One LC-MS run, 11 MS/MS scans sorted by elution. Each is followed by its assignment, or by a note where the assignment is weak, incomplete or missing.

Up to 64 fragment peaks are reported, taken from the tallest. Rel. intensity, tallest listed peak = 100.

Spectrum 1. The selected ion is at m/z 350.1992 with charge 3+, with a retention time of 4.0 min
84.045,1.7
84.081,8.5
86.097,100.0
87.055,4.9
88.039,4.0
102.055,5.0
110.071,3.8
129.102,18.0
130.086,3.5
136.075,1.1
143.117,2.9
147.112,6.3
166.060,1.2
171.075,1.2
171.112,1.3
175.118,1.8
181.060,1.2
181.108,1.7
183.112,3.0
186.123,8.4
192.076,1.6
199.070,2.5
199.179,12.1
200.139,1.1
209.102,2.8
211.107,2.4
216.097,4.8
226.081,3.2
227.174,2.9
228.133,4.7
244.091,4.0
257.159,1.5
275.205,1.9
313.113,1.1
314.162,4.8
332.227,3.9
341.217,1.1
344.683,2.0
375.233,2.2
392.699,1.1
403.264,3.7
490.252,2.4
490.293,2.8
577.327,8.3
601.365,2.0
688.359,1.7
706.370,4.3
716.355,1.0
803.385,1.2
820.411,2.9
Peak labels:
* 147.112 = y1
* 275.205 = y2
* 332.227 = y3
* 403.264 = y4
* 490.293 = y5
* 577.327 = y6
* 706.370 = y7
* 820.411 = y8
* 227.174 = b2
* 341.217 = b3
* 129.102 = y1-H2O
* 130.086 = y1-NH3
* 688.359 = y7-H2O
* 344.683 = y7-H2O^2+
* 803.385 = y8-NH3
* 199.179 = a2
* 186.123 = internal-GK
* 200.139 = internal-LN-CO
* 216.097 = internal-SAG
* 226.081 = internal-NE-H2O
* 228.133 = internal-LN
* 244.091 = internal-NE
* 257.159 = internal-AGK
* 84.045 = imm E-H2O
* 84.081 = imm K-NH3
* 86.097 = imm L/I
* 87.055 = imm N
* 102.055 = imm E
Shortlist:
- ILNESSAGKK isolated at M+2: 99%
Calculated monoisotopic mass: 1045.5768 Da
Share of listed intensity explained: 83%
Backbone bonds with an ion: 8 of 9
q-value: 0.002
From protein: Putative Outer membrane chaperone Skp (Modular protein) (NITMOv2_3539, A0A0K2GG71)
Position in protein: 99-108
Precursor neutral mass: 1047.576 Da (M+2 peak)

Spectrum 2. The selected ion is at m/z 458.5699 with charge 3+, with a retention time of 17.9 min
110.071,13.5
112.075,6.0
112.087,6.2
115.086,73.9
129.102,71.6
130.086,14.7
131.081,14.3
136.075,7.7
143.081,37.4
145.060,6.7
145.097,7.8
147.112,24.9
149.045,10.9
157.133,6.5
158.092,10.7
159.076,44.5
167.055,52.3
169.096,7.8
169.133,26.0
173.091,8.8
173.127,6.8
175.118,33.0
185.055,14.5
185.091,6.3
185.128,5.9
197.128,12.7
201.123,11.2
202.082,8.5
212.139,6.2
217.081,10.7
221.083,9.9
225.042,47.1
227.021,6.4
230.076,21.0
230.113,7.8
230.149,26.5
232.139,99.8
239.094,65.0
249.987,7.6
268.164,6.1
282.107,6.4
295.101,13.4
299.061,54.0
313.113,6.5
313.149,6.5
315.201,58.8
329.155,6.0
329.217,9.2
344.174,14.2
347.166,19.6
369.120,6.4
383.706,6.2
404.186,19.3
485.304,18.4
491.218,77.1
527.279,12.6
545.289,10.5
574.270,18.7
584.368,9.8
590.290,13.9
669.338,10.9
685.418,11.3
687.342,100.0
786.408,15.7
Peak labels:
* 175.118 = y1
* 232.139 = y2
* 347.166 = y3
* 404.186 = y4
* 491.218 = y5
* 590.290 = y6
* 687.342 = y7
* 344.174 = y7^2+
* 786.408 = y8
* 143.081 = b2
* 158.092 = y1-NH3
* 329.155 = y3-H2O
* 383.706 = b8-H2O^2+
* 115.086 = a2
* 230.076 = internal-GN[Deamidated]G
* 329.217 = internal-TKV
* 112.087 = imm R-NH3
Shortlist:
- AATDTKVPVSGN[Deamidated]GR: 99%
Calculated monoisotopic mass: 1372.6947 Da
Share of listed intensity explained: 41%
Backbone bonds with an ion: 9 of 13
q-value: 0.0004
From protein: ATP phosphoribosyltransferase (hisG, A0A0K2G8S0)
Position in protein: 209-222
Precursor neutral mass: 1372.688 Da

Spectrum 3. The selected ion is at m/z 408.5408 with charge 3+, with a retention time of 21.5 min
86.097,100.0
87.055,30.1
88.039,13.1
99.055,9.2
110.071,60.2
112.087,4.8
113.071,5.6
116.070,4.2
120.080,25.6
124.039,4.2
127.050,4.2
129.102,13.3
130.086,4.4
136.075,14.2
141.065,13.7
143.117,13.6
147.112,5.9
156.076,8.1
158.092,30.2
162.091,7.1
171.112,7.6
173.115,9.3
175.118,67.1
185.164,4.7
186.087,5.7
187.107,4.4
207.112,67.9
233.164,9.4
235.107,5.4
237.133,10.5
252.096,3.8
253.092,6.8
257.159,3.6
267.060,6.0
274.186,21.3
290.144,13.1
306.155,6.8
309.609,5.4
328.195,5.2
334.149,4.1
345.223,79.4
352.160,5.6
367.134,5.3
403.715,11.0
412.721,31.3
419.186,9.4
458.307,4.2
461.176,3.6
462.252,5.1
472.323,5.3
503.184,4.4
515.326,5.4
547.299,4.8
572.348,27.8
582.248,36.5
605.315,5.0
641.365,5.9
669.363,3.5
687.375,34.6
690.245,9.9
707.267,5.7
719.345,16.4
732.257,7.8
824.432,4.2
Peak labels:
* 175.118 = y1
* 274.186 = y2
* 345.223 = y3
* 173.115 = y3^2+
* 458.307 = y4
* 515.326 = y5
* 572.348 = y6
* 687.375 = y7
* 824.432 = y8
* 412.721 = y8^2+
* 462.252 = y9^2+
* 186.087 = b2
* 257.159 = y2-NH3
* 328.195 = y3-NH3
* 87.055 = a1
* 158.092 = a2
* 143.117 = internal-GI-CO
* 171.112 = internal-GI
* 237.133 = internal-VH
* 253.092 = internal-HN[Deamidated]
* 352.160 = internal-DVH
* 367.134 = internal-HN[Deamidated]GG
* 86.097 = imm L/I
* 88.039 = imm D
* 110.071 = imm H
* 112.087 = imm R-NH3
Shortlist:
- NADVHN[Deamidated]GGIAVR: 99%
Calculated monoisotopic mass: 1222.6054 Da
Share of listed intensity explained: 61%
Backbone bonds with an ion: 10 of 11
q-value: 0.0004
From protein: DNA-directed RNA polymerase subunit beta' (rpoC, A0A0K2G9J9)
Position in protein: 950-961
Precursor neutral mass: 1222.601 Da

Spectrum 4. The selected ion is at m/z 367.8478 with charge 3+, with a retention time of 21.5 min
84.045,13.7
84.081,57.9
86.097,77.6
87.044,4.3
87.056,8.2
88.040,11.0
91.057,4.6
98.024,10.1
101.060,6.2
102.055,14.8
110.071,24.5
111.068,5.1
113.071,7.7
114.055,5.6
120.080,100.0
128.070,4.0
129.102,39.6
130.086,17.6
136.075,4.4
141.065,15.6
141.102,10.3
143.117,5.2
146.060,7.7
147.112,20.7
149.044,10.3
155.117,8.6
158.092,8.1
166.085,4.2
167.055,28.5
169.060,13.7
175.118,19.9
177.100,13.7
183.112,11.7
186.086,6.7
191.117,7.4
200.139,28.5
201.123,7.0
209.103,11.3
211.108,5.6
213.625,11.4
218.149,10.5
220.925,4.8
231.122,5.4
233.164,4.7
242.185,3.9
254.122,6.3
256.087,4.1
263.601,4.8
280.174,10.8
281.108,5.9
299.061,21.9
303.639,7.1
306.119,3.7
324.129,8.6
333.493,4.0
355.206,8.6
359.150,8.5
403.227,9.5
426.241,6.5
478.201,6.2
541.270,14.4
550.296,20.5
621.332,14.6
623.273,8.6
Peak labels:
* 147.112 = y1
* 218.149 = y2
* 355.206 = y3
* 426.241 = y4
* 213.625 = y4^2+
* 541.270 = y5
* 129.102 = y1-H2O
* 130.086 = y1-NH3
* 201.123 = y2-NH3
* 211.108 = b2-NH3
* 87.056 = a1
* 200.139 = a2
* 324.129 = internal-DAH
* 84.045 = imm E-H2O
* 84.081 = imm K-NH3
* 86.097 = imm L/I
* 88.040 = imm D
* 102.055 = imm E
* 110.071 = imm H
* 120.080 = imm F
Shortlist:
- NIEGFDAHAK: 85%
Calculated monoisotopic mass: 1100.5251 Da
Share of listed intensity explained: 56%
Backbone bonds with an ion: 5 of 9
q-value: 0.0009
From protein: Histidinol dehydrogenase (hisD, A0A0K2G8J1)
Position in protein: 411-420
Precursor neutral mass: 1100.522 Da

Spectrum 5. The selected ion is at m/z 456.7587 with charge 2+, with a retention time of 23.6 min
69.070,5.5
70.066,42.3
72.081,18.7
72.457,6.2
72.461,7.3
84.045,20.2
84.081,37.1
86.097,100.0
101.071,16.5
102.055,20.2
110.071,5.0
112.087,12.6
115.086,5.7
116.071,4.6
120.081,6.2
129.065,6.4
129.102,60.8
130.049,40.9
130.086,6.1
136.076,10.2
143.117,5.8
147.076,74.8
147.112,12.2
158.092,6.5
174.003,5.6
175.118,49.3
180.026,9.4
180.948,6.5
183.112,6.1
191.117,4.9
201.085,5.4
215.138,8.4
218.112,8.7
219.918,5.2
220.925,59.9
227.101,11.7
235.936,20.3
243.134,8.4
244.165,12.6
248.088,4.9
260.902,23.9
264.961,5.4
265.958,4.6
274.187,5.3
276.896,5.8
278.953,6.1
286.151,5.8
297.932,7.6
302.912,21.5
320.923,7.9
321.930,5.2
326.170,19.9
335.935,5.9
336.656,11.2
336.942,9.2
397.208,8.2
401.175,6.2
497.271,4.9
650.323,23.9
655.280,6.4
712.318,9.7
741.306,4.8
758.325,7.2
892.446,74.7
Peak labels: no assignments
Shortlist: unidentified
Precursor neutral mass: 911.503 Da

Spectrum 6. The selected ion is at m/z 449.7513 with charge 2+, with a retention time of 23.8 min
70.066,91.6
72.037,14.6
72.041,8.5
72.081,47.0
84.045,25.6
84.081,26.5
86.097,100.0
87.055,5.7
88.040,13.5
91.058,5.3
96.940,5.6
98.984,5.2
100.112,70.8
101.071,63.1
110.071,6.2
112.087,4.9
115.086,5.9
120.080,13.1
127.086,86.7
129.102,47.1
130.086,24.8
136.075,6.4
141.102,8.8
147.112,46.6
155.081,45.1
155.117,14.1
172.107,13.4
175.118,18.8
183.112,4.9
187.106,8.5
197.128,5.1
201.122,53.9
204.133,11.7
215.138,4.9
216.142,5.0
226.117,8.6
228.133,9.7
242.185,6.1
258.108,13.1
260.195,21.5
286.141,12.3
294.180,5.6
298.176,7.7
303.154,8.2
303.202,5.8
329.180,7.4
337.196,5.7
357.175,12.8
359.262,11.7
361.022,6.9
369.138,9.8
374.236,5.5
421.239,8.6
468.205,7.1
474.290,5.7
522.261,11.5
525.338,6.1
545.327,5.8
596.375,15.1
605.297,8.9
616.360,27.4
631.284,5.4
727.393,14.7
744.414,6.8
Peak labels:
* 147.112 = y1
* 260.195 = y2
* 359.262 = y3
* 474.290 = y4
* 545.327 = y5
* 616.360 = y6
* 744.414 = y7
* 421.239 = y8^2+
* 155.081 = b2
* 129.102 = y1-H2O
* 130.086 = y1-NH3
* 242.185 = y2-H2O
* 727.393 = y7-NH3
* 127.086 = a2
* 226.117 = internal-PQ
* 258.108 = internal-AAN[Deamidated]
* 357.175 = internal-AAN[Deamidated]V
* 70.066 = imm P
* 72.081 = imm V
* 84.045 = imm Q-NH3
* 84.081 = imm K-NH3
* 86.097 = imm L/I
* 101.071 = imm Q
Shortlist:
- GPQAAN[Deamidated]VLK: 99%
Calculated monoisotopic mass: 897.4920 Da
Share of listed intensity explained: 62%
Backbone bonds with an ion: 8 of 8
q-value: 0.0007
From protein: DNA-binding transcriptional repressor (cspE, A0A0K2GBE9)
Position in protein: 58-66
Precursor neutral mass: 897.488 Da

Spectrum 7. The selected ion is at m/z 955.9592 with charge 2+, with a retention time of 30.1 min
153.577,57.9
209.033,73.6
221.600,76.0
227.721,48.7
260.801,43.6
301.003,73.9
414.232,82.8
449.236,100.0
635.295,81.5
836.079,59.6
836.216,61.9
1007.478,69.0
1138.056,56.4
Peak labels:
* 449.236 = y5
* 635.295 = y7
* 1007.478 = y10
* 414.232 = b4
Shortlist:
- KVADSDSTVMIQGESGTGK isolated at M+1: 60%
Precursor neutral mass: 1909.904 Da (M+1 peak)

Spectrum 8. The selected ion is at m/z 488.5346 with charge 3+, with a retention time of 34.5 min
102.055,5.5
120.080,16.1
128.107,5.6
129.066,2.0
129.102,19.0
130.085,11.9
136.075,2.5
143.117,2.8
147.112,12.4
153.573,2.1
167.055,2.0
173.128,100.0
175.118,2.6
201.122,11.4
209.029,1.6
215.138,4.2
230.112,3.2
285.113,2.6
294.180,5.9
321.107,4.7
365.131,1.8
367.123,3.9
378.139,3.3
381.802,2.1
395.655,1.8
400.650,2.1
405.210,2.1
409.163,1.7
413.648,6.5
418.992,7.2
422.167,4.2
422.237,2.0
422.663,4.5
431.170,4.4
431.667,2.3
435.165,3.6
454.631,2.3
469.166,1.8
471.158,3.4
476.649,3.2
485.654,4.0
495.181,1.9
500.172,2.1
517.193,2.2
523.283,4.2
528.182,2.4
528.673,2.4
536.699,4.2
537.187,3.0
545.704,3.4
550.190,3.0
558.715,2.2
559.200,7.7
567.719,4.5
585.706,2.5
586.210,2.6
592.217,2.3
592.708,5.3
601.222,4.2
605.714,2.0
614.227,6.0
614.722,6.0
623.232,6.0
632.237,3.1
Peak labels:
* 147.112 = y1
* 294.180 = y2
* 422.237 = y3
* 523.283 = y4
* 395.655 = y6^2+
* 431.170 = y7^2+
* 517.193 = y9^2+
* 567.719 = y10^2+
* 632.237 = y11^2+
* 201.122 = b2
* 129.102 = y1-H2O
* 130.085 = y1-NH3
* 405.210 = y3-NH3
* 422.167 = y7-H2O^2+
* 422.663 = y7-NH3^2+
* 558.715 = y10-H2O^2+
* 559.200 = y10-NH3^2+
* 623.232 = y11-H2O^2+
* 173.128 = a2
* 230.112 = internal-TQ
* 102.055 = imm E
* 120.080 = imm F
Shortlist:
- SLETGDANDTQFK with a calcium ion in place of two protons (+37.947 Da) (unlocalised): 90%
From protein: Putative Nitrite oxidoreductase, membrane subunit (NITMOv2_3624, A0A0K2GGE5)
Position in protein: 271-283
Precursor neutral mass: 1462.582 Da

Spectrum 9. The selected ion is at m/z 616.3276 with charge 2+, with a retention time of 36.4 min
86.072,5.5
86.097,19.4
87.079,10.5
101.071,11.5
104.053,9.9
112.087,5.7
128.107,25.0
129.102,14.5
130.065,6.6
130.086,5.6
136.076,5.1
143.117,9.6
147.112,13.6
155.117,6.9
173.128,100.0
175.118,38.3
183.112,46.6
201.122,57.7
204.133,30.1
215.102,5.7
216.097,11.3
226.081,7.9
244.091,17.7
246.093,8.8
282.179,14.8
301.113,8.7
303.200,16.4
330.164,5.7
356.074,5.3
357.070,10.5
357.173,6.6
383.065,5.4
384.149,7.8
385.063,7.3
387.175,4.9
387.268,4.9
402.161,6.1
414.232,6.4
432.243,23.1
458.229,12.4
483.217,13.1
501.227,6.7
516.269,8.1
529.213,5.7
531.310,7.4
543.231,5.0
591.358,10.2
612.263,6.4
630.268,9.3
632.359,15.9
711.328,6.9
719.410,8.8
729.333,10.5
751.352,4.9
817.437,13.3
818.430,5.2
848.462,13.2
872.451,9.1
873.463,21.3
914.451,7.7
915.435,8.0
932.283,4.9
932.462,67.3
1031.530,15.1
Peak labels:
* 147.112 = y1
* 204.133 = y2
* 303.200 = y3
* 432.243 = y4
* 531.310 = y5
* 632.359 = y6
* 817.437 = y8
* 932.462 = y9
* 1031.530 = y10
* 516.269 = y10^2+
* 201.122 = b2
* 129.102 = y1-H2O
* 130.086 = y1-NH3
* 414.232 = y4-H2O
* 914.451 = y9-H2O
* 915.435 = y9-NH3
* 183.112 = b2-H2O
* 282.179 = b3-H2O
* 173.128 = a2
* 215.102 = internal-VN[Deamidated]
* 301.113 = internal-N[Deamidated]GQ
* 330.164 = internal-TVE
* 402.161 = internal-N[Deamidated]GQT
* 101.071 = imm Q
Shortlist:
- VTVN[Deamidated]GQTVEVGK: 99%
Calculated monoisotopic mass: 1230.6456 Da
Share of listed intensity explained: 56%
Backbone bonds with an ion: 9 of 11
From protein: Zinc metalloprotease (ecfE, A0A0K2GA62)
Position in protein: 306-317
Precursor neutral mass: 1230.641 Da

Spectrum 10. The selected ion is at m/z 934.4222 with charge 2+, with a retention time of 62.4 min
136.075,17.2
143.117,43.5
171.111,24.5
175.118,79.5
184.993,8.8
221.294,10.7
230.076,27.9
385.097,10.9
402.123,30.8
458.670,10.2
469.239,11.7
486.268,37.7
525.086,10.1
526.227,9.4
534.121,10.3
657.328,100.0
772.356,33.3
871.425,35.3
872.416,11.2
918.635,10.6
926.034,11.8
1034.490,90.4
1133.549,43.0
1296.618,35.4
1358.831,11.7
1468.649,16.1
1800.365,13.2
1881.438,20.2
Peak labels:
* 175.118 = y1
* 486.268 = y4
* 657.328 = y6
* 772.356 = y7
* 871.425 = y8
* 1034.490 = y9
* 1133.549 = y10
* 1296.618 = y11
* 1468.649 = y13
* 171.111 = b2
* 469.239 = y4-NH3
* 143.117 = a2
* 230.076 = internal-ND
* 402.123 = internal-NDGD
* 136.075 = imm Y
Shortlist:
- GINDGDYVYVDGNPVDR: 99%
Calculated monoisotopic mass: 1866.8384 Da
Share of listed intensity explained: 81%
Backbone bonds with an ion: 10 of 16
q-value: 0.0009
Precursor neutral mass: 1866.830 Da

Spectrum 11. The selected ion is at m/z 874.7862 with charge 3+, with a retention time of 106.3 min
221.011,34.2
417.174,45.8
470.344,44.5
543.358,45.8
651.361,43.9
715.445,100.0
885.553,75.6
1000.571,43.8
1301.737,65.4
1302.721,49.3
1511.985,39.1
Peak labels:
* 543.358 = y5
* 715.445 = y7
* 885.553 = y9
* 1000.571 = y10
* 1301.737 = y13
* 651.361 = y13^2+
* 417.174 = internal-PGFD
Shortlist:
- AGGIDMILADYSLPGFDGITALALAR isolated at M+1: 60%
Precursor neutral mass: 2621.337 Da (M+1 peak)

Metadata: The sample was prepared from Nitrospira moscoviensis. Digestion enzyme: trypsin. Acquisition was done on Q Exactive.